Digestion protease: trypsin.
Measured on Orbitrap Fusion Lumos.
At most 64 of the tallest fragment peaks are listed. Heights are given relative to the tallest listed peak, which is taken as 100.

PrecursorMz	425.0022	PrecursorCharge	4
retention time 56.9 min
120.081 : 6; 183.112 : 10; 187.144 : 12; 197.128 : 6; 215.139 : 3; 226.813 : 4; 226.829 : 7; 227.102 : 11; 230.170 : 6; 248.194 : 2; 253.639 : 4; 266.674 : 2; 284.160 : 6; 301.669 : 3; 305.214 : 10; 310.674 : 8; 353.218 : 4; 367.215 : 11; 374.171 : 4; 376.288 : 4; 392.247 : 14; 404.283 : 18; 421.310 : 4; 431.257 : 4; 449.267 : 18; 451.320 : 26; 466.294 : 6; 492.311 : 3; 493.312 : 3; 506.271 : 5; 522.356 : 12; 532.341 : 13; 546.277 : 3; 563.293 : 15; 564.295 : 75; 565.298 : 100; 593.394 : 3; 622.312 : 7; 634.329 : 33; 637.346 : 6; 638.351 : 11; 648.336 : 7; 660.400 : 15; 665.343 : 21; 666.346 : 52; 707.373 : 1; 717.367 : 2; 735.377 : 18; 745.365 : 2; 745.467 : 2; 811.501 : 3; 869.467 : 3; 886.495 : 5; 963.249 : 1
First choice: [TMTpro]-VQQPEFAAAK[TMTpro], near certain, 99%
Error: -0.5 ppm | Backbone bonds with an ion: 7 of 9 | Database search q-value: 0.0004 | Stretches of unproven order: P4-E5, F6-A7
Assigned peaks: 451.320 -> y1; 404.283 -> b1; 660.400 -> b3; 532.341 -> b2; 522.356 -> y2; 638.351 -> y9-H2O^2; 305.214 -> intact tag; 120.081 -> imm. F; 886.495 -> b5; 376.288 -> a1; 593.394 -> y3; 811.501 -> y5; 869.467 -> b5-NH3